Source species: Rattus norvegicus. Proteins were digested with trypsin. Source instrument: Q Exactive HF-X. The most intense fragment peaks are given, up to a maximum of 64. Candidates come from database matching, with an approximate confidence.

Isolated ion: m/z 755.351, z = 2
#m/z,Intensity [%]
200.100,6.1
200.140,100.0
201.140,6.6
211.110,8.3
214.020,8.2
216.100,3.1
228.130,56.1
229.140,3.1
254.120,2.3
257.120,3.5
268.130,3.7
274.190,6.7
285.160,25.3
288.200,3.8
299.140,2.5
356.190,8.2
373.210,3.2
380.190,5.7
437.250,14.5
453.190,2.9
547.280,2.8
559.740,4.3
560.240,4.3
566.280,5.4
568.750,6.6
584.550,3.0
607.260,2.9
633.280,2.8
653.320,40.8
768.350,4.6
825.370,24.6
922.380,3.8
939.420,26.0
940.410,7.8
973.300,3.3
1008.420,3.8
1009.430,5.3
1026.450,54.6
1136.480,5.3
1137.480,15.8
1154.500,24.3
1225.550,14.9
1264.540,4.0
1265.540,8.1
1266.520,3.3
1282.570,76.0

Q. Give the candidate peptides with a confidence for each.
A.
  NIGAQSNGDSEYVR - 99%

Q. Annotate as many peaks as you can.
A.
y2+: 274.190
y3+: 437.250
y5+: 653.320
y6+: 768.350
y7+: 825.370
y8+: 939.420
y9+: 1026.450
y10+: 1154.500
y11+: 1225.550
y12+: 1282.570
b2+: 228.130
b3+: 285.160
b4+: 356.190
y8-NH3+: 922.380
y9-H2O+: 1008.420
y9-NH3+: 1009.430
y10-H2O+: 1136.480
y10-NH3+: 1137.480
y10-H2O++: 568.750
y12-H2O+: 1264.540
y12-NH3+: 1265.540
y12-NH3++: 633.280
b2-NH3+: 211.110
b3-NH3+: 268.130
a2+: 200.140

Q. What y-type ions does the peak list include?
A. y2, y3, y5, y6, y7, y8, y9, y10, y11 and y12.

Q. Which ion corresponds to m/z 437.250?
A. Ion y3+ is the peak at m/z 437.250: the last 3 residues (YVR), charge 1+.

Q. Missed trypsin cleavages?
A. Missed cleavages: none.

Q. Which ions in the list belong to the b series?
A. b2, b3 and b4.